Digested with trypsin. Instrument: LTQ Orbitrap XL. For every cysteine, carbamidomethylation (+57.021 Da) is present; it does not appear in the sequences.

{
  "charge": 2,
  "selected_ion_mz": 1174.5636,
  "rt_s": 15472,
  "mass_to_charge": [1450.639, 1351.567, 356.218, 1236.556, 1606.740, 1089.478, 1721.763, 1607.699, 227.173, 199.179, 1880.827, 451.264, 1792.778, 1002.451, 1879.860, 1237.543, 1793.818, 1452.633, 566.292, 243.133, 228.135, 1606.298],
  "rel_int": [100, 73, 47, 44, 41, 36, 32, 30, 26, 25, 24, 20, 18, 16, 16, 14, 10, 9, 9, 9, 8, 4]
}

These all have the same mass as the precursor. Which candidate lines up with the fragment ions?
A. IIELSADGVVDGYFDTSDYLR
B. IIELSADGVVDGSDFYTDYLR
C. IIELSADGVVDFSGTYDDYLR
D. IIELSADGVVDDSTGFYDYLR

Answer: C (IIELSADGVVDFSGTYDDYLR).

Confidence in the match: high
Fragment assignments:
199.179 → a(2)
227.173 → b(2)
243.133 → int IE
356.218 → b(3)
451.264 → y(3)
566.292 → y(4)
1002.451 → y(8)
1089.478 → y(9)
1236.556 → y(10)
1351.567 → y(11)
1450.639 → y(12)
1606.740 → y(14)
1721.763 → y(15)
1792.778 → y(16)
1879.860 → y(17)